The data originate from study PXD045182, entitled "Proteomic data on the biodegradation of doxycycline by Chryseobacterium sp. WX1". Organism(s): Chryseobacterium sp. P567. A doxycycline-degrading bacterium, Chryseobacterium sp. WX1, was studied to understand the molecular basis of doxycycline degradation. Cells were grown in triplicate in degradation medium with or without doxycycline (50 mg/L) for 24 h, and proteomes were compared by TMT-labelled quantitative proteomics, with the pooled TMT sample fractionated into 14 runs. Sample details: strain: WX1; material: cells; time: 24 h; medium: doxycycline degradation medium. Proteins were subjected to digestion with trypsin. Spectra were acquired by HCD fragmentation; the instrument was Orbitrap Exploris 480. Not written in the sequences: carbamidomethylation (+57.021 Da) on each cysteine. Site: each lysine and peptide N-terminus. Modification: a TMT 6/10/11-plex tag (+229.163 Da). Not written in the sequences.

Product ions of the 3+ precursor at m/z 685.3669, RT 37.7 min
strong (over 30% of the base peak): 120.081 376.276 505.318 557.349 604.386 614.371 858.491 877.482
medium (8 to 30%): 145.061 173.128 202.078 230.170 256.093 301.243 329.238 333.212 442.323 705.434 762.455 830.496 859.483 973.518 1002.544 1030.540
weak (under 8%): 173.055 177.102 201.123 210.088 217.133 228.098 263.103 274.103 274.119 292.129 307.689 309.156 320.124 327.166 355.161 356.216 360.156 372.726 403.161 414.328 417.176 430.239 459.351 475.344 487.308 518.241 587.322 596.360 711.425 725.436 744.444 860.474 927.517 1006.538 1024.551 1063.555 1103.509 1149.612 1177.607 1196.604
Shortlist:
1) VIDGPFN(+0.98)GFN(+0.98)GTVEK [near certain]
Mods: deamidation on N7 and deamidation on N10
Molecular formula: C88[13C]8H146N18[15N]2O29
Calculated monoisotopic mass: 2053.0774 Da
Precursor error: +0.7 ppm
Share of listed intensity explained: 86%
Observed mass: 2053.079 Da
Peak identities:
| m/z | ion |
|---|---|
| 505.318 | y2+ |
| 614.371 | b4+ |
| 120.081 | F immonium |
| 557.349 | b3+ |
| 376.276 | y1+ |
| 604.386 | y3+ |
| 858.491 | b6+ |
| 877.482 | y6+ |
| 1030.540 | b8+ |
| 230.170 | intact tag |
| 830.496 | a6+ |
| 705.434 | y4+ |
| 329.238 | b1+ |
| 442.323 | b2+ |
| 762.455 | y5+ |
| 145.061 | internal DG-CO |
| 973.518 | b7+ |
| 1002.544 | a8+ |
| 256.093 | internal N(+0.98)GT-H2O |
| 173.128 | internal TV-CO |
| 301.243 | a1+ |
| 744.444 | y5-H2O+ |
| 487.308 | y2-H2O+ |
| 274.103 | internal N(+0.98)GT |
| 711.425 | b5+ |
| 596.360 | b4-H2O+ |
| 1177.607 | b9+ |
| 320.124 | internal FN(+0.98)G |
| 173.055 | internal DG |
| 430.239 | y6-H2O++ |
| 1024.551 | y7+ |
| 201.123 | internal TV |
| 372.726 | y5-H2O++ |
| 1149.612 | a9+ |
| 417.176 | internal DGPF |
| 360.156 | internal PFN(+0.98) |
| 1196.604 | y9+ |
| 263.103 | internal FN(+0.98) |
| 414.328 | a2+ |
| 1006.538 | y7-H2O+ |
| 1063.555 | y8-H2O+ |